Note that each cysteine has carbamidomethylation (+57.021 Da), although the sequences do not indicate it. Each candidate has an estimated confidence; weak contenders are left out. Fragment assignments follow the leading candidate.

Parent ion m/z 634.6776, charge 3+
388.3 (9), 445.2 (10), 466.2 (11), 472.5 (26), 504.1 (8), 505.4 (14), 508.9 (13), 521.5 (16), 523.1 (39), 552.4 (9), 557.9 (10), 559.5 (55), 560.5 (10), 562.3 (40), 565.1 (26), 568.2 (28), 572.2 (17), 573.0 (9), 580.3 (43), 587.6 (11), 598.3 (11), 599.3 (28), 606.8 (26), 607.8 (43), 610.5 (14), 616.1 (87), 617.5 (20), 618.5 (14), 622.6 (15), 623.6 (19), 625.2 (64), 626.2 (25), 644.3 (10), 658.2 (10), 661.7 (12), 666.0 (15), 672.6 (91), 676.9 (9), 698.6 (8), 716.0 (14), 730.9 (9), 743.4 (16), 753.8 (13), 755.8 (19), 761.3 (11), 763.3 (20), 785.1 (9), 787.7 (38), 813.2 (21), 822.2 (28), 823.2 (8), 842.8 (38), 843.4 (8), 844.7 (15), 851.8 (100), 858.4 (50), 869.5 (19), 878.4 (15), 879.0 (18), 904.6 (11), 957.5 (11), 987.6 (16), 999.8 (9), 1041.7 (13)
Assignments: 472.5 [y4]; 559.5 [y5 +S]; 672.6 [y6 +I]; 743.4 [y7 +A]; 858.4 [y8 +D]; 987.6 [y9 +E]; 666.0 [y13^2]; 787.7 [y15^2 +DQ]; 851.8 [y16^2 +Q]; 572.2 [b5]; 523.1 [b10^2]; 580.3 [b11^2 +D]; 616.1 [b12^2 +A]; 716.0 [b14^2 +IS]; 822.2 [b16^2 +VL]; 560.5 [y5 iso1]
Leading candidate: SLQDQGSKAEDAISVLLK, 0.99
Chemical formula: C81H140N22O30 | Calculated monoisotopic mass: 1901.0106 Da | Bond coverage: 10 of 17

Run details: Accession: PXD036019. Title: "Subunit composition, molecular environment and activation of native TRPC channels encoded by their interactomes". Species listed for the study: Mus musculus and Rattus norvegicus. Conditions of this sample: material: brain plasma membrane-enriched fraction; genotype: wild type; extract: solubilised in ComplexioLyte CL-47. The enzyme used for digestion was trypsin. Fragment tolerance: 0.5 m/z.